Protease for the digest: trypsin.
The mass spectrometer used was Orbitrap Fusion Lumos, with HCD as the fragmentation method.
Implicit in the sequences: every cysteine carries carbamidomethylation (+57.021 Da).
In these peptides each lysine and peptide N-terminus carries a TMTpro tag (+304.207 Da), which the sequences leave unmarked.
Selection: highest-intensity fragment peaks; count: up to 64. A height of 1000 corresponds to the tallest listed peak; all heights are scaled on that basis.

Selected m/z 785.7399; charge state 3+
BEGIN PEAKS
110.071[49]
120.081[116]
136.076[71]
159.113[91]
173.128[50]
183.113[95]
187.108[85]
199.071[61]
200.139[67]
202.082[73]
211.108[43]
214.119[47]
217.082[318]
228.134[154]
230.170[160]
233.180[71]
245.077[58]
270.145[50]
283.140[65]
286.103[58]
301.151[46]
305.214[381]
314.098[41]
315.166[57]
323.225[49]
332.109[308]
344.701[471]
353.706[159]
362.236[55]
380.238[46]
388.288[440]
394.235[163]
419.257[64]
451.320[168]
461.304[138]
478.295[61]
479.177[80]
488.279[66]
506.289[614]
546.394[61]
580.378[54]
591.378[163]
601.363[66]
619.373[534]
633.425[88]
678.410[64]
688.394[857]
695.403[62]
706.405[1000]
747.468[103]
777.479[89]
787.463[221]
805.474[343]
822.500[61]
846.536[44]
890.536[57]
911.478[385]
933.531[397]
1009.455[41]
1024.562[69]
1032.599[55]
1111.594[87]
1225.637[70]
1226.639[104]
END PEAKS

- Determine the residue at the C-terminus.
  E, that is, glutamate.

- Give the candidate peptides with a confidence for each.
  * GGSISVQVNSIKFDS(+79.97)E	high

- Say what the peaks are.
  1009.455 -> y5; 362.236 -> b1; 419.257 -> b2; 506.289 -> b3; 619.373 -> b4; 706.405 -> b5; 805.474 -> b6; 933.531 -> b7; 1032.599 -> b8; 217.082 -> y2-H3PO4; 332.109 -> y3-H3PO4; 479.177 -> y4-H3PO4; 911.478 -> y5-H3PO4; 1024.562 -> y6-H3PO4; 1111.594 -> y7-H3PO4; 1225.637 -> y8-H3PO4; 488.279 -> b3-H2O; 601.363 -> b4-H2O; 688.394 -> b5-H2O; 787.463 -> b6-H2O; 478.295 -> a3; 591.378 -> a4; 678.410 -> a5; 777.479 -> a6; 159.113 -> SV-CO internal; 187.108 -> SV internal; 200.139 -> VQ-CO internal; 202.082 -> NS internal; 214.119 -> VN internal; 228.134 -> VQ internal; 283.140 -> VNS-H2O internal; 301.151 -> VNS internal; 315.166 -> SVQ internal; 546.394 -> IK internal; 580.378 -> KF internal; 633.425 -> SIK internal; 695.403 -> KFD internal; 747.468 -> NSIK internal; 120.081 -> imm F; 305.214 -> whole tag; 1226.639 -> y8-H3PO4 isotope

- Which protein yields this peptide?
  Nucleolar and coiled-body phosphoprotein 1 (NOLC1, Q14978), residues 684 to 699.

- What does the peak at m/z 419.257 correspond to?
  The peak at m/z 419.257 comes from b2, that is, the first 2 residues (GG), charge 1+.

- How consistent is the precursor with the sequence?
  Expected m/z 785.7411; deviation -1.6 ppm.

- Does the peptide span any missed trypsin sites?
  Yes, 1: after K12.